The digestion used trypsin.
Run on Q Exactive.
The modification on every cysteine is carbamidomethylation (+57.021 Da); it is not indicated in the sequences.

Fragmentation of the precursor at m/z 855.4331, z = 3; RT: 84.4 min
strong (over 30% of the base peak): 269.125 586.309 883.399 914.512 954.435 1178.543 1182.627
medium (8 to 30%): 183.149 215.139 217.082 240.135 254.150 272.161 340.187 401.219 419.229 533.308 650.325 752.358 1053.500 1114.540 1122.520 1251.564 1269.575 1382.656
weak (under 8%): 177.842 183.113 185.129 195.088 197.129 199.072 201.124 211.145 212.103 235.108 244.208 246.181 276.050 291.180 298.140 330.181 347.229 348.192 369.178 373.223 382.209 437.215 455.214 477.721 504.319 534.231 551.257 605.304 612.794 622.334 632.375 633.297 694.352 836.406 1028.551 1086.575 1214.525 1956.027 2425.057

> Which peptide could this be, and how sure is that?
HGLEVSEMAVSELPGNPNAVWTVK [very high, 99%]

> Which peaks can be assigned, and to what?
m/z 183.113: internal-TV-H2O
m/z 183.149: internal-LP-CO
m/z 195.088: b2+
m/z 199.072: internal-SE-H2O
m/z 201.124: internal-TV
m/z 211.145: internal-LP
m/z 212.103: internal-NP
m/z 217.082: internal-SE
m/z 246.181: y2+
m/z 269.125: internal-PGN
m/z 340.187: internal-ELP
m/z 347.229: y3+
m/z 382.209: internal-LPGN
m/z 437.215: b4+
m/z 477.721: b9++
m/z 533.308: y4+
m/z 551.257: internal-PGNPNA
m/z 605.304: b6-H2O+
m/z 632.375: y5+
m/z 752.358: b7+
m/z 883.399: b8+
m/z 914.512: y8+
m/z 954.435: b9+
m/z 1028.551: y9+
m/z 1053.500: b10+
m/z 1122.520: b11-H2O+
m/z 1182.627: y11+
m/z 1251.564: b12-H2O+
m/z 1269.575: b12+
m/z 1382.656: b13+

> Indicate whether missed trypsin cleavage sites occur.
None.

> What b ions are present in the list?
b2, b4, b7, b8, b9, b10, b12 and b13.

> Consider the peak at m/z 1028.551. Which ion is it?
Ion: y9+. m/z: 1028.551. Corresponds to the last 9 residues (NPNAVWTVK), charge 1+.

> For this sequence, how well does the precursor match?
The calculated m/z equals 855.4320; accordingly, the error equals +1.3 ppm.